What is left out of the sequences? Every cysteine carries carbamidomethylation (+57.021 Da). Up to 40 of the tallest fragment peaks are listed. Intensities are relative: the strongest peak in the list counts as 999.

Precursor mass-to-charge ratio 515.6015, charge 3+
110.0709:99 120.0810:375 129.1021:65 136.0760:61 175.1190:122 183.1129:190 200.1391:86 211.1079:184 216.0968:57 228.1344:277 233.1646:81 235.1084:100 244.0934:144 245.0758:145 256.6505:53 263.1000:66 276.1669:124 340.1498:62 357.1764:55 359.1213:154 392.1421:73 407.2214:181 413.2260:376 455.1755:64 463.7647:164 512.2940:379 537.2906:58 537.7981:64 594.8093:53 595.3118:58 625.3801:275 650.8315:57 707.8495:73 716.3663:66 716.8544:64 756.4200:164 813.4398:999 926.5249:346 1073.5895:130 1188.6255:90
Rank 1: LNEDFLGMLVHTR
Est. probability: 99%
Calculated mass: 1543.7817 Da | Error: +0.6 ppm | From protein: Fin bud initiation factor homolog (Fibin, Q9CQS3) | Residues: 158-170 | Order not fixed by the main ion series: L1-N2
Marked peaks:
- 110.07: imm. H
- 120.08: imm. F
- 175.12: y(1)
- 200.14: a(2)
- 211.11: b(2)-NH3
- 216.10: NE-CO internal
- 228.13: b(2)
- 244.09: NE internal
- 245.08: ED internal
- 256.65: y(4) 2+
- 276.17: y(2)
- 340.15: b(3)-NH3
- 357.18: b(3)
- 359.12: NED internal
- 392.14: EDF internal
- 407.22: y(7) 2+
- 413.23: y(3)
- 455.18: b(4)-NH3
- 463.76: y(8) 2+
- 512.29: y(4)
- 594.81: y(10) 2+
- 595.31: y(10) 2+ isotope
- 625.38: y(5)
- 707.85: y(12)-NH3 2+
- 756.42: y(6)
- 813.44: y(7)
- 926.52: y(8)
- 1073.59: y(9)
- 1188.63: y(10)

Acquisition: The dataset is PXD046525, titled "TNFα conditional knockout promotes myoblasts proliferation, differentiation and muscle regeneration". The sample was taken from Mus musculus. Conditions of this sample: material: primary myoblasts; genotype: floxed control (Tnf flox); time: 2 days differentiation; extract: cytoplasmic protein fraction. Digestion protease: trypsin. Fragmentation by HCD; spectra measured on Orbitrap Exploris 480.